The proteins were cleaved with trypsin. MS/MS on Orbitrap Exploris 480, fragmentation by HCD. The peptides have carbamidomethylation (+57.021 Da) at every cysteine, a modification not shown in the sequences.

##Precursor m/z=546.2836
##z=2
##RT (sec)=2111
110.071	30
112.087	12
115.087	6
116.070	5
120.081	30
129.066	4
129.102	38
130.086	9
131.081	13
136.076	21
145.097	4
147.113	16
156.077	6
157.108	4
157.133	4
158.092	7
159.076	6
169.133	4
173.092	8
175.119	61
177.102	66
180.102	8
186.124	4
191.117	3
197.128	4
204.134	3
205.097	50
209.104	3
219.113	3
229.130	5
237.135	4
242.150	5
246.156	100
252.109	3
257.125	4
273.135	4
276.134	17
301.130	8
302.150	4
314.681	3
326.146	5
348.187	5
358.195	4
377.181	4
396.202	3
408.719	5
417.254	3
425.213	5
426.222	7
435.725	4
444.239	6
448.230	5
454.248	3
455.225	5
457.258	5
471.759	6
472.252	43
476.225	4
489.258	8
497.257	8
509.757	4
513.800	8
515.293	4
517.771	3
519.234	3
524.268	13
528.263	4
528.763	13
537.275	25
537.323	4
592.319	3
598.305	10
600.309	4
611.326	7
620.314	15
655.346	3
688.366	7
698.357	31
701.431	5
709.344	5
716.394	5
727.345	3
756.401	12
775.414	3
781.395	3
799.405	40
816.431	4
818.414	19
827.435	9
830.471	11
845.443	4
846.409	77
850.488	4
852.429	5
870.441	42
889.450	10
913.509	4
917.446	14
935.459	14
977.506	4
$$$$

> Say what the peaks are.
175.119 → y1
246.156 → y2
472.252 → y4
314.681 → y5++
358.195 → y6++
816.431 → y7
408.719 → y7++
444.239 → y8++
517.771 → y9++
205.097 → b2
276.134 → b3
377.181 → b4
620.314 → b6
846.409 → b8
917.446 → b9
157.108 → y1-H2O
158.092 → y1-NH3
229.130 → y2-NH3
455.225 → y4-NH3
611.326 → y5-NH3
698.357 → y6-NH3
799.405 → y7-NH3
870.441 → y8-NH3
435.725 → y8-NH3++
302.150 → b6-NH3++
177.102 → a2
592.319 → a6
818.414 → a8
889.450 → a9
537.275 → prec-H2O++
145.097 → int. AT-CO
173.092 → int. AT
191.117 → int. FA-CO
219.113 → int. FA
112.087 → immonium R-NH3
120.081 → immonium F

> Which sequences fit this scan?
GFATSRPEAR (0.99)

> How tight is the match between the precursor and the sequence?
The m/z calculates to 546.2833, so the error is +0.6 ppm.

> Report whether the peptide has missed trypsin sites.
The peptide contains none.